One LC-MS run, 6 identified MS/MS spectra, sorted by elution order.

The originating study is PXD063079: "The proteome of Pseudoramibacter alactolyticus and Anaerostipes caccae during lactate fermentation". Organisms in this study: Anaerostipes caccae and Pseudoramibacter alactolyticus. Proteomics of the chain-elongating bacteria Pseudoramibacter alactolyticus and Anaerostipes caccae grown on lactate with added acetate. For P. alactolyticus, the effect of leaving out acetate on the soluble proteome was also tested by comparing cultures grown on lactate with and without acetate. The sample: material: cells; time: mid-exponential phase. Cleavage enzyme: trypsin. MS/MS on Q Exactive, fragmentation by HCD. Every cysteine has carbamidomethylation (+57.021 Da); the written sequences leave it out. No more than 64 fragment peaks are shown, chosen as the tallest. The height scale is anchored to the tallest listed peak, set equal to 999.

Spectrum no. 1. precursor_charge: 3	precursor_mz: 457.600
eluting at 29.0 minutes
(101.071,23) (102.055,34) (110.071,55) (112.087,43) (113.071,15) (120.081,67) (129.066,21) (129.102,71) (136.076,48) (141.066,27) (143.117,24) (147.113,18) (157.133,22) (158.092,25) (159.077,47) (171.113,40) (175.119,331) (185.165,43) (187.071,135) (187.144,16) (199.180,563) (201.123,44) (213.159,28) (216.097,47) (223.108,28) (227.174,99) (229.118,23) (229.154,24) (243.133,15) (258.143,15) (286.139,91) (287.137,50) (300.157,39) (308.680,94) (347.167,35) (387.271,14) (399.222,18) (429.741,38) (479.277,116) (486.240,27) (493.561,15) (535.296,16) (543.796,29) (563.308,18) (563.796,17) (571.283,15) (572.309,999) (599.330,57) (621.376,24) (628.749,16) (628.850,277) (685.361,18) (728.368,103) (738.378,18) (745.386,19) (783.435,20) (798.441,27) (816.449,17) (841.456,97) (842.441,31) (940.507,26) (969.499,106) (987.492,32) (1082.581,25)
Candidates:
* IIGEVIELRGDR as its M+1 isotope 0.99
Assigned peaks: 102.055 [imm. E], 112.087 [imm. R-NH3], 143.117 [IG-CO internal], 158.092 [y(1)-NH3], 159.077 [GE-CO internal], 171.113 [IG internal], 175.119 [y(1)], 185.165 [VI-CO internal], 187.071 [GE internal], 199.180 [a(2)], 201.123 [EV-CO internal], 213.159 [VI internal], 227.174 [b(2)], 229.118 [EV internal], 243.133 [y(4)-H2O²⁺], 286.139 [GEV internal], 300.157 [IGE internal], 308.680 [y(5)²⁺], 347.167 [y(3)], 399.222 [IGEV internal], 429.741 [y(7)²⁺], 479.277 [y(8)²⁺], 486.240 [y(4)-NH3], 543.796 [y(9)²⁺], 563.308 [y(10)-H2O²⁺], 563.796 [y(10)-NH3²⁺], 572.309 [y(10)²⁺], 599.330 [y(5)-NH3], 628.850 [y(11)²⁺], 728.368 [y(6)-NH3], 745.386 [y(6)], 841.456 [y(7)-NH3]

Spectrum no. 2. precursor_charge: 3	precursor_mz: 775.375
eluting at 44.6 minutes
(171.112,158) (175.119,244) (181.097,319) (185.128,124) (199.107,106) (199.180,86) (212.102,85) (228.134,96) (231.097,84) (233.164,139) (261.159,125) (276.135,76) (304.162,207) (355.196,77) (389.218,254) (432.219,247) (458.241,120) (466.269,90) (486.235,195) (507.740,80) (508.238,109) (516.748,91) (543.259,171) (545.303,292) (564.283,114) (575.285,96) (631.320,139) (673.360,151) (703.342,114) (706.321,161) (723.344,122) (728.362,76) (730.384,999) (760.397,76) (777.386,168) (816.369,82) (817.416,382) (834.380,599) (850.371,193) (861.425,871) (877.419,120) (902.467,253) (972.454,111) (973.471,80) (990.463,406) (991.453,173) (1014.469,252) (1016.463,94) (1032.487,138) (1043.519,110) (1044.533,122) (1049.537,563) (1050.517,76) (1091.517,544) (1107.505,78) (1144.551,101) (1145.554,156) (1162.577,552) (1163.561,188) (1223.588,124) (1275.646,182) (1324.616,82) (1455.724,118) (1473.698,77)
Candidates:
* MPSAVGYQPTLQTEM[+15.9949]GALQER as its M+1 isotope 0.90
Assigned peaks: 175.119 [y(1)], 228.134 [AVG internal], 304.162 [y(2)], 355.196 [PSAV internal], 432.219 [y(3)], 458.241 [a(5)], 486.235 [b(5)], 543.259 [b(6)], 545.303 [y(4)], 575.285 [PSAVGY internal], 673.360 [y(6)], 706.321 [b(7)], 816.369 [b(8)-H2O], 834.380 [b(8)], 1014.469 [b(10)-H2O], 1032.487 [b(10)], 1145.554 [b(11)]

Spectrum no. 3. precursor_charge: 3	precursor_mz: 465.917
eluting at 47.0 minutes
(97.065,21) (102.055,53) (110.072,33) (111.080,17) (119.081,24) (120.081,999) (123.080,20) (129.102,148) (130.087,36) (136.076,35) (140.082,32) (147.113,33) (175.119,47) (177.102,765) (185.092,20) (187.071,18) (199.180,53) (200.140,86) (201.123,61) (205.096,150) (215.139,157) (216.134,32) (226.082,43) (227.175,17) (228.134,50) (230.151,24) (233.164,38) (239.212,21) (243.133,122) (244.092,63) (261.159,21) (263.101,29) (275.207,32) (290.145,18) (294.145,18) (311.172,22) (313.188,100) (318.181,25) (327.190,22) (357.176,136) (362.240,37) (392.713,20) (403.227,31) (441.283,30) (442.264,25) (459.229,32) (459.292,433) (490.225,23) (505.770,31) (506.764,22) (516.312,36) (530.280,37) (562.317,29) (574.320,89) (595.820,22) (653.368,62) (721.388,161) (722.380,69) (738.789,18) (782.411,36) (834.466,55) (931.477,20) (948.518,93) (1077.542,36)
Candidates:
* GFLENLFDPSKK as its M+1 isotope 0.99
Assigned peaks: 102.055 [imm. E], 120.081 [imm. F], 129.102 [y(1)-H2O], 130.087 [y(1)-NH3], 147.113 [y(1)], 177.102 [a(2)], 185.092 [PS internal], 200.140 [NL-CO internal], 205.096 [b(2)], 215.139 [LE-CO internal], 216.134 [SK internal], 226.082 [EN-H2O internal], 228.134 [NL internal], 230.151 [y(4)²⁺], 233.164 [FL-CO internal], 243.133 [LE internal], 244.092 [EN internal], 261.159 [FL internal], 263.101 [FD internal], 275.207 [y(2)], 313.188 [PSK internal], 318.181 [b(3)], 357.176 [LEN internal], 362.240 [y(3)], 441.283 [y(4)-H2O], 442.264 [y(4)-NH3], 459.292 [y(4)], 530.280 [y(9)-H2O²⁺], 574.320 [y(5)], 595.820 [y(10)²⁺], 721.388 [y(6)], 834.466 [y(7)], 931.477 [y(8)-NH3], 948.518 [y(8)], 1077.542 [y(9)]

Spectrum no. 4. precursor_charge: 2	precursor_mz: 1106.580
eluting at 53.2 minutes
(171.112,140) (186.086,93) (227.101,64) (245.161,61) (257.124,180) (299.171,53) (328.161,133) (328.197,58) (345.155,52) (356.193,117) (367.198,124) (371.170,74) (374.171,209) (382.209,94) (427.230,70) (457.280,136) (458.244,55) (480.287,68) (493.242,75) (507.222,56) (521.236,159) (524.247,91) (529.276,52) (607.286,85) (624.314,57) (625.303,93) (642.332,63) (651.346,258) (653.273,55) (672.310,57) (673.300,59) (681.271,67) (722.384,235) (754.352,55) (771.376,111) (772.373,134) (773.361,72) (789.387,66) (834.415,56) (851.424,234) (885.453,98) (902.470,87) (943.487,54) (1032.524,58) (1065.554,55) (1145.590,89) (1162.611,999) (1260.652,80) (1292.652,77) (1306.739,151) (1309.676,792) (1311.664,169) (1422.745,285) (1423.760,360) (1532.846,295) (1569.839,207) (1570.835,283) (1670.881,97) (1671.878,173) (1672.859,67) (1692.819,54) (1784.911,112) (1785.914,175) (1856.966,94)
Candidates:
* VAGQANTFIFPTIEAGNLGYK as its M+1 isotope 0.99
Assigned peaks: 171.112 [b(2)], 186.086 [GQ internal], 257.124 [AGQ internal], 328.161 [AGQA internal], 328.197 [a(4)], 356.193 [b(4)], 367.198 [y(3)], 371.170 [GQAN internal], 427.230 [b(5)], 480.287 [y(4)], 524.247 [b(6)-NH3], 624.314 [b(7)-H2O], 625.303 [b(7)-NH3], 651.346 [y(6)], 722.384 [y(7)], 771.376 [b(8)-H2O], 772.373 [b(8)-NH3], 789.387 [b(8)], 851.424 [y(8)], 885.453 [b(9)-NH3], 902.470 [b(9)], 1032.524 [b(10)-NH3], 1065.554 [y(10)], 1145.590 [y(11)-NH3], 1162.611 [y(11)], 1292.652 [y(12)-NH3], 1309.676 [y(12)], 1422.745 [y(13)], 1423.760 [y(13)+i], 1569.839 [y(14)], 1570.835 [y(14)+i], 1670.881 [y(15)], 1671.878 [y(15)+i], 1784.911 [y(16)], 1785.914 [y(16)+i]

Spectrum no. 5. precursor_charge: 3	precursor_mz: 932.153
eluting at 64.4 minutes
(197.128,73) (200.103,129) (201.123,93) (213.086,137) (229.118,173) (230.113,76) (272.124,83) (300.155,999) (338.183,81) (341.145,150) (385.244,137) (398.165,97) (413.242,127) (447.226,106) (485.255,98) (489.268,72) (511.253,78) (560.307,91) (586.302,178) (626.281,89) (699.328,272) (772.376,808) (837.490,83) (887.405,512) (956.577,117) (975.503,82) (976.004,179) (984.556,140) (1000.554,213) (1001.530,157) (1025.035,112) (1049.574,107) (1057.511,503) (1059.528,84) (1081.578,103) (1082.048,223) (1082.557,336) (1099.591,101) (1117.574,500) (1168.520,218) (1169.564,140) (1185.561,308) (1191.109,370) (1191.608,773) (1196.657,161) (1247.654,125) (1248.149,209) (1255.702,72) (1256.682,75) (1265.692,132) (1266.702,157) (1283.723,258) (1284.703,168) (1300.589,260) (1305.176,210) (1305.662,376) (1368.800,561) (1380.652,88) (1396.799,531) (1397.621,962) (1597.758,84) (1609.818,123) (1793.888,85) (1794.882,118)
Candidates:
* ALDLFANVRPVSIPDQGIDWTFYR as its M+1 isotope 0.99
Assigned peaks: 197.128 [PV internal], 201.123 [SI internal], 213.086 [PD internal], 229.118 [LD internal], 300.155 [b(3)], 338.183 [y(2)], 341.145 [PDQ internal], 385.244 [a(4)], 398.165 [PDQG internal], 413.242 [b(4)], 447.226 [DLFA internal], 485.255 [y(3)], 489.268 [LDLF internal], 511.253 [PDQGI internal], 560.307 [b(5)], 586.302 [y(4)], 626.281 [PDQGID internal], 699.328 [y(11)²⁺], 772.376 [y(5)], 887.405 [y(6)], 975.503 [y(16)²⁺], 976.004 [y(16)²⁺+i], 1000.554 [b(9)], 1025.035 [y(17)²⁺], 1057.511 [y(8)], 1082.048 [y(18)²⁺], 1082.557 [y(18)²⁺+i], 1117.574 [y(19)²⁺], 1168.520 [y(9)-NH3], 1185.561 [y(9)], 1191.109 [y(20)²⁺], 1191.608 [y(20)²⁺+i], 1196.657 [b(11)], 1247.654 [y(21)²⁺], 1248.149 [y(21)²⁺+i], 1265.692 [b(12)-H2O], 1266.702 [b(12)-NH3], 1283.723 [b(12)], 1300.589 [y(10)], 1305.176 [y(22)²⁺], 1368.800 [a(13)], 1396.799 [b(13)], 1397.621 [y(11)], 1597.758 [y(13)], 1793.888 [y(15)], 1794.882 [y(15)+i]

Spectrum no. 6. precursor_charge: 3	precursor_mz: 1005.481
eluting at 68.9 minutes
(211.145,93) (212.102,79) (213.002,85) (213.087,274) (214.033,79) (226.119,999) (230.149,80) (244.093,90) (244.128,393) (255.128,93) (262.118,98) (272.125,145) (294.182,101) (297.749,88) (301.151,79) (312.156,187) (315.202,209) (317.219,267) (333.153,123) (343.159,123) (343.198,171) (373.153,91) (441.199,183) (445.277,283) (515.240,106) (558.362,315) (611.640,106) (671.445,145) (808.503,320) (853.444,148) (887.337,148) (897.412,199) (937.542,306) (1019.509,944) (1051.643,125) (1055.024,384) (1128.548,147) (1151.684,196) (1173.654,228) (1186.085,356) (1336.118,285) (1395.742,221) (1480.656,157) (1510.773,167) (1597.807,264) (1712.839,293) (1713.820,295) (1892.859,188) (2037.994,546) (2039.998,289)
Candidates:
* ATAVGDEGGFAPDLDSDEDTIEHILQAVK as its M+1 isotope 0.99
Assigned peaks: 213.087 [PD internal], 226.119 [b(3)-H2O], 244.093 [EGG internal], 244.128 [b(3)], 262.118 [GGF internal], 272.125 [VGD internal], 315.202 [a(4)], 317.219 [y(3)], 333.153 [GGFA internal], 343.159 [AVGD internal], 343.198 [b(4)], 441.199 [PDLD internal], 445.277 [y(4)], 515.240 [b(6)], 558.362 [y(5)], 671.445 [y(6)], 808.503 [y(7)], 937.542 [y(8)], 1019.509 [y(18)²⁺], 1055.024 [y(19)²⁺], 1128.548 [y(20)²⁺], 1151.684 [y(10)], 1336.118 [y(25)²⁺], 1395.742 [y(12)], 1510.773 [y(13)], 1597.807 [y(14)], 1712.839 [y(15)], 2037.994 [y(18)]